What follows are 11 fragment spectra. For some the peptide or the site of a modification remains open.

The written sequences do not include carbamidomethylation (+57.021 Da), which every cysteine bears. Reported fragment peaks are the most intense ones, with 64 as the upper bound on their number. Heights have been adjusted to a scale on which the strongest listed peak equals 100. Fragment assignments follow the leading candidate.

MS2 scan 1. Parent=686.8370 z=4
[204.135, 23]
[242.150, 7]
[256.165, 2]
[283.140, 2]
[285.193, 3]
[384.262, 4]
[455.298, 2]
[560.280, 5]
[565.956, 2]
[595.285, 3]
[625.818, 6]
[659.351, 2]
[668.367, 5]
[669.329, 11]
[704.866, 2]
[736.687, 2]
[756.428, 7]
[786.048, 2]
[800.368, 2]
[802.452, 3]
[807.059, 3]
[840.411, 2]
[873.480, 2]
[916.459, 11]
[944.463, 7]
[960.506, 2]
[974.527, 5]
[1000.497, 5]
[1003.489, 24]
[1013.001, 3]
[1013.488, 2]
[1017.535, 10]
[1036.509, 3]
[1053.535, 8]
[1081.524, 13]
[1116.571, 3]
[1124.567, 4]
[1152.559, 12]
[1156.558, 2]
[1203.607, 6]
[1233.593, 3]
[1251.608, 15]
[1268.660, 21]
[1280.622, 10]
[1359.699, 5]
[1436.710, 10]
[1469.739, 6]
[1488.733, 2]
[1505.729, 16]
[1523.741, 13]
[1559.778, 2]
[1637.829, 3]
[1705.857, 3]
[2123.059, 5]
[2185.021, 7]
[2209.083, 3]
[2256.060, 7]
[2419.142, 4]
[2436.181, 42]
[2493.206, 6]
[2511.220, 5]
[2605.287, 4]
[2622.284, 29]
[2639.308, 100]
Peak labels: -
Match: no peptide assigned

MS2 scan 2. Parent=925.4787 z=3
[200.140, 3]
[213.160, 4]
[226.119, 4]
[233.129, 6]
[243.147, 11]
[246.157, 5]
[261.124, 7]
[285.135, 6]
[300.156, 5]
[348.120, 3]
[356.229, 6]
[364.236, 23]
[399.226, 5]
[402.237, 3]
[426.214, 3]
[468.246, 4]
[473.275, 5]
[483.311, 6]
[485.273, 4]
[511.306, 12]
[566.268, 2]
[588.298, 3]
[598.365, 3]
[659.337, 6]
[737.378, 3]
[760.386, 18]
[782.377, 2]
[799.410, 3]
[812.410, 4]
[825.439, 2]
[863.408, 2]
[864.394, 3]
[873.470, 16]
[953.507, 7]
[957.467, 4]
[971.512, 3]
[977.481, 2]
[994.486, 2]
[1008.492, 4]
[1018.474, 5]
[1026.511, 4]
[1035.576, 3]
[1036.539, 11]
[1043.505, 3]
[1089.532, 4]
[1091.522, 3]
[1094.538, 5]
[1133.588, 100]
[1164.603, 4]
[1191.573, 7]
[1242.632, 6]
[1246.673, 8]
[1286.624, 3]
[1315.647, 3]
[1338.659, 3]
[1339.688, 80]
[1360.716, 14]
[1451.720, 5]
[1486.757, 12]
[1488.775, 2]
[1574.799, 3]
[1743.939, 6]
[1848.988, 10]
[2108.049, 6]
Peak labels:
402.237,y4
473.275,y5 +A
588.298,y6 +D
659.337,y7 +A
760.386,y8 +T
873.470,y9 +I
1036.539,y10 +Y
1133.588,y11 +P
1246.673,y12 +L
1360.716,y13 +N
1574.799,y15 +DV
243.147,b2 +AK[+43.0058]
356.229,b3 +I
485.273,b4 +E
598.365,b5 +L
971.512,b9
1315.647,b12 +QTD
957.467,y18-H2O 2+
226.119,b2-NH3
468.246,b4-NH3
825.439,b8-H2O
953.507,b9-H2O
812.410,b15-H2O 2+
233.129,internal PY-CO
261.124,internal PY
Match: AK[+43.0058]IELSSAQQTDVNLPYITADATGPK 70%; else [+43.0058]-AKIELSSAQQTDVNLPYITADATGPK 20%

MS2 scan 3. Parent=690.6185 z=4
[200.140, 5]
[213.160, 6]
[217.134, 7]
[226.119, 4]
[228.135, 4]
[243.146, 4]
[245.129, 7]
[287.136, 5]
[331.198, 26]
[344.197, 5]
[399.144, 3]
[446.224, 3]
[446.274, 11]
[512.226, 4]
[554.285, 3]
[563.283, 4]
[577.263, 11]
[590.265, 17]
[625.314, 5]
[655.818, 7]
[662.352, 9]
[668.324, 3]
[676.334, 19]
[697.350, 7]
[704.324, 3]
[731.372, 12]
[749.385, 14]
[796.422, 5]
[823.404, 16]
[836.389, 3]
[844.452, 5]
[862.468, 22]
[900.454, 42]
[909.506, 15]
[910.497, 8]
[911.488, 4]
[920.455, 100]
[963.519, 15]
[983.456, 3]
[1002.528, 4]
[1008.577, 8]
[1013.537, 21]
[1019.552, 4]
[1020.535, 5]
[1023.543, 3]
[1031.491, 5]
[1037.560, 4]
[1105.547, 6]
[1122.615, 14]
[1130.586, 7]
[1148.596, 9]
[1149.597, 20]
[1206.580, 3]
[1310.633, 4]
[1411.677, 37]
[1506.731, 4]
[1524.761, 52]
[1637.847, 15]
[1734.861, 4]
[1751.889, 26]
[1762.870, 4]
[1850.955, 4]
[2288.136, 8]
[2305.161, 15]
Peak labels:
446.274,y4
900.454,y10
1013.537,y11 +L
1310.633,y13 +CH
655.818,y13 2+
1411.677,y14 +T
1524.761,y15 +I
1637.847,y16 +I
1751.889,y17 +N
1850.955,y18 +V
2305.161,y22
213.160,b2 +VL
909.506,b8
1008.577,b9 +V
1122.615,b10 +N
1734.861,y17-NH3
2288.136,y22-NH3
1148.596,b22-H2O 2+
200.140,internal LN-CO
228.135,internal LN
243.146,internal NK
399.144,internal TCH
512.226,internal ITCH
554.285,internal PVEEV
668.324,internal PVEEVN
Match: VLNKPVEEVNIITCHLGN[-17.0265]GGSVSAIR 35%

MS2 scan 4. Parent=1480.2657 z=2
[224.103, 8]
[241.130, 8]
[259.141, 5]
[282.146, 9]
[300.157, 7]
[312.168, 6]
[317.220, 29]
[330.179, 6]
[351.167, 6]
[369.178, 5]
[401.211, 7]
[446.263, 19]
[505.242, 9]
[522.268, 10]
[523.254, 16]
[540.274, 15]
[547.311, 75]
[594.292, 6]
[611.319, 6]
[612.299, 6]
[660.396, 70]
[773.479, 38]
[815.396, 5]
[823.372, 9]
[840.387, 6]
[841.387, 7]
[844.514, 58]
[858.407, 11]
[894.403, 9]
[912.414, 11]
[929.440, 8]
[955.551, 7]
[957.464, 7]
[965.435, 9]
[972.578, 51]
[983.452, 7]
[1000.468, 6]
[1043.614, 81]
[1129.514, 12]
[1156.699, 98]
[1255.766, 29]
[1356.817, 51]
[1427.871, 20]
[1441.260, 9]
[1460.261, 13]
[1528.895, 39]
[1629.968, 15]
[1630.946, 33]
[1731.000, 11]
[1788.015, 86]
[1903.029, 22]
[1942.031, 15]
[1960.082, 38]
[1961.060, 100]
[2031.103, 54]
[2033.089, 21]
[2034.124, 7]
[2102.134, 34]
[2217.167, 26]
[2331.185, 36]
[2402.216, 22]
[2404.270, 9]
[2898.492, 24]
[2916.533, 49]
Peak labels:
317.220,y3 +GLK
446.263,y4 +E
547.311,y5 +T
660.396,y6 +I
773.479,y7 +I
844.514,y8 +A
972.578,y9 +Q
1043.614,y10 +A
1156.699,y11 +L
1255.766,y12 +V
1356.817,y13 +T
1528.895,y15 +TA
1731.000,y17 +TT
1788.015,y18 +G
1903.029,y19 +D
1960.082,y20 +G
2031.103,y21 +A
2102.134,y22 +A
2217.167,y23 +D
300.157,b3 +EVA
858.407,b8
929.440,b9 +A
1000.468,b10 +A
955.551,y9-NH3
282.146,b3-H2O
369.178,b4-H2O
540.274,b5-H2O
611.319,b6-H2O
612.299,b6-NH3
840.387,b8-H2O
912.414,b9-NH3
983.452,b10-NH3
241.130,internal SK[+43.0058]-H2O
259.141,internal SK[+43.0058]
312.168,internal ASK[+43.0058]-H2O
330.179,internal ASK[+43.0058]
Match: EVASK[+43.0058]ANDAAGDGTTTATVLAQAIITEGLK 90%

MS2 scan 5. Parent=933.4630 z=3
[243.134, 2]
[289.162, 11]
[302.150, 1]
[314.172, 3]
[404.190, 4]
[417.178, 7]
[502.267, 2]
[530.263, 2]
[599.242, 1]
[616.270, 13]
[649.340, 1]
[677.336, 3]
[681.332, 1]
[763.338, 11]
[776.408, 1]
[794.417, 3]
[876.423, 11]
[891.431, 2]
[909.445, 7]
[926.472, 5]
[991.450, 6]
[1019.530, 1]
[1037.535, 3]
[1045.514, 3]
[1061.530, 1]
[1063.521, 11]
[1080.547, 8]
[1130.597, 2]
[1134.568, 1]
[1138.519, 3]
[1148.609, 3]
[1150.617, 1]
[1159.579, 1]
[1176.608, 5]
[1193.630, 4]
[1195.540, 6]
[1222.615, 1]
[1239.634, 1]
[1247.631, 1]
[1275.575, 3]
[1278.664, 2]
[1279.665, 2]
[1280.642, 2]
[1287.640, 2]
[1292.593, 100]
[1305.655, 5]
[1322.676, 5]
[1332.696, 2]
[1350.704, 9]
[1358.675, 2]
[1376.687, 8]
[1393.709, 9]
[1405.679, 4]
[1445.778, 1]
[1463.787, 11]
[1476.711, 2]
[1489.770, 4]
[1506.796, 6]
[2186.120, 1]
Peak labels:
289.162,y2 +NR
404.190,y3 +D
616.270,y5 +PD
763.338,y6 +F
876.423,y7 +I
991.450,y8 +D
1138.519,y9 +F
1195.540,y10 +G
1292.593,y11 +P
1405.679,y12 +I
1476.711,y13 +A
681.332,b8
794.417,b9 +L
909.445,b10 +D
1080.547,b11 +K[+43.0058]
1193.630,b12 +L
1322.676,b13 +E
1393.709,b14 +A
1506.796,b15 +I
599.242,y5-NH3
1275.575,y11-NH3
776.408,b9-H2O
891.431,b10-H2O
1063.521,b11-NH3
1176.608,b12-NH3
1305.655,b13-NH3
1376.687,b14-NH3
1489.770,b15-NH3
243.134,internal LE
302.150,internal PGF
314.172,internal LEA
417.178,internal PGFD
530.263,internal PGFDI
Match: GLGHTGGTLDK[+43.0058]LEAIPGFDIFPDDNR 90%

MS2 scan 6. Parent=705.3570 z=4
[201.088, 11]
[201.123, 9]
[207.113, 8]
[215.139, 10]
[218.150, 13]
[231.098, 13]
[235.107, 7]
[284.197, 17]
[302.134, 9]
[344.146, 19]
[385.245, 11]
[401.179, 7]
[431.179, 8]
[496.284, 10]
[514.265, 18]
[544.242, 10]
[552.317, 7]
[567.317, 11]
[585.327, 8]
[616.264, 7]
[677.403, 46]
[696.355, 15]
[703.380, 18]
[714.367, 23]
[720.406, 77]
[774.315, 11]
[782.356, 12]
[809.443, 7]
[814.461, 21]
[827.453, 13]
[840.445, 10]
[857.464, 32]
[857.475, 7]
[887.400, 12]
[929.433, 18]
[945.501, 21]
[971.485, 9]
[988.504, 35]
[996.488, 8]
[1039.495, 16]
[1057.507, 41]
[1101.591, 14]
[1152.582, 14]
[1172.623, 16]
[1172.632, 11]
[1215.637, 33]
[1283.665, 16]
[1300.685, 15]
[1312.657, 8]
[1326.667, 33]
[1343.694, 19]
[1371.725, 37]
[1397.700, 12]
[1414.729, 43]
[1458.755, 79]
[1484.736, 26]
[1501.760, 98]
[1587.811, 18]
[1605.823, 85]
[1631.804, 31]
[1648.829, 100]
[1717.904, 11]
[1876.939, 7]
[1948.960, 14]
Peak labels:
218.150,y2 +AK
552.317,y4 +YK[+43.0058]
720.406,y6 +PA
857.464,y7 +H
988.504,y8 +M
1101.591,y9 +L
1215.637,y10 +N
1343.694,y11 +Q
1414.729,y12 +A
1501.760,y13 +S
1648.829,y14 +F
1876.939,y16 +DI
996.488,y17 2+ +D
284.197,b3 +GLL
385.245,b4 +T
585.327,b6 +EA
714.367,b7 +E
827.453,b8 +L
1057.507,b10 +DD
201.123,y2-NH3
703.380,y6-NH3
840.445,y7-NH3
971.485,y8-NH3
1326.667,y11-NH3
1397.700,y12-NH3
1484.736,y13-NH3
1631.804,y14-NH3
567.317,b6-H2O
696.355,b7-H2O
809.443,b8-H2O
1039.495,b10-H2O
1152.582,b11-H2O
201.088,internal EA
207.113,internal FS-CO
215.139,internal LT
231.098,internal TE
235.107,internal FS
302.134,internal TEA
344.146,internal LDD
401.179,internal SAQN
431.179,internal TEAE
Match: GLLTEAELDDIFSAQNLMHPAYK[+43.0058]AK 85%

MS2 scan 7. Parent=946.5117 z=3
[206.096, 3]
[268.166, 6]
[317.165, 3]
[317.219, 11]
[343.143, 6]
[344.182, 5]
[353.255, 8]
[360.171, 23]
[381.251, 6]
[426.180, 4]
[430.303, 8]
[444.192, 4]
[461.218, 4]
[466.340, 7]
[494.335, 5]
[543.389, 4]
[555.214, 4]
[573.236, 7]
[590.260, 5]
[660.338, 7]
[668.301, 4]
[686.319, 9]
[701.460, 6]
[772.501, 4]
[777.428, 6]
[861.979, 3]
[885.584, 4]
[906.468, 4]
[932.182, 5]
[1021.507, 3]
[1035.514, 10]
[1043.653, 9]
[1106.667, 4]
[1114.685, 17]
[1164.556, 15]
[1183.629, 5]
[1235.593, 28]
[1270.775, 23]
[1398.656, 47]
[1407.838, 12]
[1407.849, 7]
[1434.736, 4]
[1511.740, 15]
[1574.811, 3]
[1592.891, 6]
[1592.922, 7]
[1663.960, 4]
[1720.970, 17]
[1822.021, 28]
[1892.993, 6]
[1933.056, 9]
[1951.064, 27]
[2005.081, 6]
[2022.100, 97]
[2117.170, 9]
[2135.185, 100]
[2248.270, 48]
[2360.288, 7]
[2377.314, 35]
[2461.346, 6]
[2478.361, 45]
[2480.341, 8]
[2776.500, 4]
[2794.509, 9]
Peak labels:
317.219,y3 +GLK
430.303,y4 +L
543.389,y5 +L
701.460,y7 +SA
772.501,y8 +A
885.584,y9 +L
1043.653,y11 +SA
1114.685,y12 +A
1270.775,y14 +GV
1407.838,y15 +H
1592.922,y17 +GQ
1663.960,y18 +A
1720.970,y19 +G
1822.021,y20 +T
1951.064,y21 +E
2022.100,y22 +A
2135.185,y23 +I
2248.270,y24 +I
2377.314,y25 +E
2478.361,y26 +T
360.171,b3 +MGK[+43.0058]
461.218,b4 +T
590.260,b5 +E
1933.056,y21-H2O
2005.081,y22-NH3
2117.170,y23-H2O
2360.288,y25-NH3
2461.346,y26-NH3
343.143,b3-NH3
444.192,b4-NH3
573.236,b5-NH3
686.319,b6-NH3
344.182,internal TEI
Match: MGK[+43.0058]TEIIAETGAGQHGVASALASALLGLK 90%

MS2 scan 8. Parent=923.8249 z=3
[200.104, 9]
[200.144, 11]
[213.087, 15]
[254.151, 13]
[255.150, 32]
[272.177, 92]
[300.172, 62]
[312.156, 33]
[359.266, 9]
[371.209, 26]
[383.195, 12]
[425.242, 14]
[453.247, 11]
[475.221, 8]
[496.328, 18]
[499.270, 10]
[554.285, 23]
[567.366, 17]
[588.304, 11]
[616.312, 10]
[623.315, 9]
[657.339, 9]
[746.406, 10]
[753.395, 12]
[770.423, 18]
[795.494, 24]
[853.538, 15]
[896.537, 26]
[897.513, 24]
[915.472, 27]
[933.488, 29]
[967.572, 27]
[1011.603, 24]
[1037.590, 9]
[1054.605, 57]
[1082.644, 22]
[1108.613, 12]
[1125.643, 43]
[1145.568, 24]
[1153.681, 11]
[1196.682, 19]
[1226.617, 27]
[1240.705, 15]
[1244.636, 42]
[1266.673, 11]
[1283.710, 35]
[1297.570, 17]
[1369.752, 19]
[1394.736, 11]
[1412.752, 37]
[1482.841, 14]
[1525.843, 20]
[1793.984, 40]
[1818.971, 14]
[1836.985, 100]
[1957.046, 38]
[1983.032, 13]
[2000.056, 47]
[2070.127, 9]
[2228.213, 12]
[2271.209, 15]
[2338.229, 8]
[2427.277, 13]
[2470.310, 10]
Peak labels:
359.266,y3 +VIK
496.328,y4 +H
567.366,y5 +A
795.494,y7 +GK[+43.0058]
896.537,y8 +T
967.572,y9 +A
1054.605,y10 +S
1125.643,y11 +A
1196.682,y12 +A
1283.710,y13 +S
1412.752,y14 +E
1525.843,y15 +I
1836.985,y18 +PDV
2000.056,y19 +Y
2271.209,y22 +GTI
2470.310,y24 +AQ
300.172,b2 +WL
371.209,b3 +A
499.270,b4 +Q
657.339,b6 +GT
770.423,b7 +I
933.488,b8 +Y
1145.568,b10 +PD
1244.636,b11 +V
1037.590,y10-NH3
1108.613,y11-NH3
1394.736,y14-H2O
1818.971,y18-H2O
1983.032,y19-NH3
753.395,b7-NH3
915.472,b8-H2O
1226.617,b11-H2O
272.177,a2
200.104,internal AQ
213.087,internal PD
312.156,internal PDV
425.242,internal PDVI
475.221,internal YPDV
554.285,internal PDVIE
Match: WLAQGTIYPDVIESAASATGK[+43.0058]AHVIK 85%

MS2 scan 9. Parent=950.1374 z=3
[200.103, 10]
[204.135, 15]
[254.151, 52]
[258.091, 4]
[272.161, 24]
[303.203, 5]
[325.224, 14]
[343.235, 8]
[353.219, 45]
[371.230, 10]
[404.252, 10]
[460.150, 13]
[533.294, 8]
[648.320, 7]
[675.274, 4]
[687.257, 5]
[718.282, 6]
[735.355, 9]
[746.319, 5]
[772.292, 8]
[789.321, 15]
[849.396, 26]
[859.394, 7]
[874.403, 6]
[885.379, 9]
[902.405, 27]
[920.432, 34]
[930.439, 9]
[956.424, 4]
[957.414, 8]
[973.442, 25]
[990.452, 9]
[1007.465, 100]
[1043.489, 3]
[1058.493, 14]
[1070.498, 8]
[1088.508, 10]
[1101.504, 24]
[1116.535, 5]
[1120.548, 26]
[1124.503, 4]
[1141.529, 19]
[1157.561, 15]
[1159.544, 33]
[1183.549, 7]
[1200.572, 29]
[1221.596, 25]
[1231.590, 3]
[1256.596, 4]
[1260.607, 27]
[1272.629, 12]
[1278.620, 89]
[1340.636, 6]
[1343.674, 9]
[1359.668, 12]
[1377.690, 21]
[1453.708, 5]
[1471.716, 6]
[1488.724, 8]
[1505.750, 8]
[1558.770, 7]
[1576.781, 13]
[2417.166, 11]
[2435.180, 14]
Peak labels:
204.135,y2 +GK
303.203,y3 +V
404.252,y4 +T
533.294,y5 +E
648.320,y6 +D
735.355,y7 +S
849.396,y8 +N
920.432,y9 +A
1007.465,y10 +S
1120.548,y11 +I
1221.596,y12 +T
1278.620,y13 +G
1377.690,y14 +V
1505.750,y15 +Q
1576.781,y16 +A
272.161,b3 +ALS
371.230,b4 +V
1088.508,b10
1159.544,b11 +A
1272.629,b12 +I
1343.674,b13 +A
1471.716,b14 +Q
1260.607,y13-H2O
1359.668,y14-H2O
1488.724,y15-NH3
1558.770,y16-H2O
254.151,b3-H2O
353.219,b4-H2O
1070.498,b10-H2O
1141.529,b11-H2O
1453.708,b14-H2O
343.235,a4
200.103,internal AQ
258.091,internal PC
460.150,internal PCSD
718.282,internal PCSDSK[+43.0058]
Match: ALSVPCSDSK[+43.0058]AIAQVGTISANSDETVGK 90%

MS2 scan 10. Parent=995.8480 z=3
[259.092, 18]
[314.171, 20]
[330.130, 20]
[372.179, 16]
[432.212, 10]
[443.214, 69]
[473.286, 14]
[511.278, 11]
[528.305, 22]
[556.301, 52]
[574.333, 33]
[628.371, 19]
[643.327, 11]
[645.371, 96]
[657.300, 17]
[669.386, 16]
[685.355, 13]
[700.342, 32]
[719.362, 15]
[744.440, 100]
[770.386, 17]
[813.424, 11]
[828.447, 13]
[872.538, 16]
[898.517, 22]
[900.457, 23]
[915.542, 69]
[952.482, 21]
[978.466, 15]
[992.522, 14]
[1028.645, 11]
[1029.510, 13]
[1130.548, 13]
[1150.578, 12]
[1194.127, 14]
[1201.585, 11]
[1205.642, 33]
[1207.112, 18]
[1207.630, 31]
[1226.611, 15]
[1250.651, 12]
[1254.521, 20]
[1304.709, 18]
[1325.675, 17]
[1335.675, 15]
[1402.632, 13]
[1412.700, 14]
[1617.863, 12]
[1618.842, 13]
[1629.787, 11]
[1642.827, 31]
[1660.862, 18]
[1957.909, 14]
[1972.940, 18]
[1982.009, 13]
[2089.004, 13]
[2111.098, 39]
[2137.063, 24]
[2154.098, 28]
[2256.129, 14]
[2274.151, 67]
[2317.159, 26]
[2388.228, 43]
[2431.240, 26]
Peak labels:
473.286,y4
574.333,y5 +T
645.371,y6 +A
744.440,y7 +V
915.542,y8 +K[+43.0058]
1660.862,y16
2154.098,y21
2317.159,y22 +Y
314.171,b3 +LAE
443.214,b4 +E
556.301,b5 +I
669.386,b6 +I
1226.611,b11
1325.675,b12 +V
1412.700,b13 +S
1957.909,b19
898.517,y8-NH3
2137.063,y21-NH3
1150.578,y22-NH3 2+
1207.112,y23-NH3 2+
528.305,a5
259.092,internal EE
330.130,internal AEE
372.179,internal EEI
Match: LAEEIIYGAEHVSTGASNDIK[+43.0058]VATNLAR 90%

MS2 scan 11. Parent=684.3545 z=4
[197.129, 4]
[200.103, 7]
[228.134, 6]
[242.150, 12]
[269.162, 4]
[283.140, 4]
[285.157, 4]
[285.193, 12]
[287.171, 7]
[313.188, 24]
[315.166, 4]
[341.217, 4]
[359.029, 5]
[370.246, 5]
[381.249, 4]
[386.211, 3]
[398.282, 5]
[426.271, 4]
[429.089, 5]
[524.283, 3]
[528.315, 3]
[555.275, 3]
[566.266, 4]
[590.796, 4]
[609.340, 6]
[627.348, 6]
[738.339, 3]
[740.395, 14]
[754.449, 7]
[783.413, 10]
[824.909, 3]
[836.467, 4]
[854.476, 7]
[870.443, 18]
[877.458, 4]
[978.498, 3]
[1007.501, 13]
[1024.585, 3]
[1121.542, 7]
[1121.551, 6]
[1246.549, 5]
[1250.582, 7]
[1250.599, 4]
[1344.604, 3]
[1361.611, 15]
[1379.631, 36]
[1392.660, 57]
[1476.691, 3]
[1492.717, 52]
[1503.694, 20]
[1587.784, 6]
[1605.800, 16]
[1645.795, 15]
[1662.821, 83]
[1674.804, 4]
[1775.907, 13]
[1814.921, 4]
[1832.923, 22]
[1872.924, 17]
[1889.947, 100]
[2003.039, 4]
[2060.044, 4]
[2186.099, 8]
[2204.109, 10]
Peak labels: -
Match: unidentified

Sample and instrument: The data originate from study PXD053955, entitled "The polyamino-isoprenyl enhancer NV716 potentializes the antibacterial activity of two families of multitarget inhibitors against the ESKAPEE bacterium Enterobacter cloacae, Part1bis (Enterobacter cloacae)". Organism(s): Enterobacter cloacae. Proteins were proteolysed with trypsin. Data acquired on Q Exactive Plus. These are deconvoluted peaks, so an ion of higher charge, the precursor included, can appear at its 1+ m/z.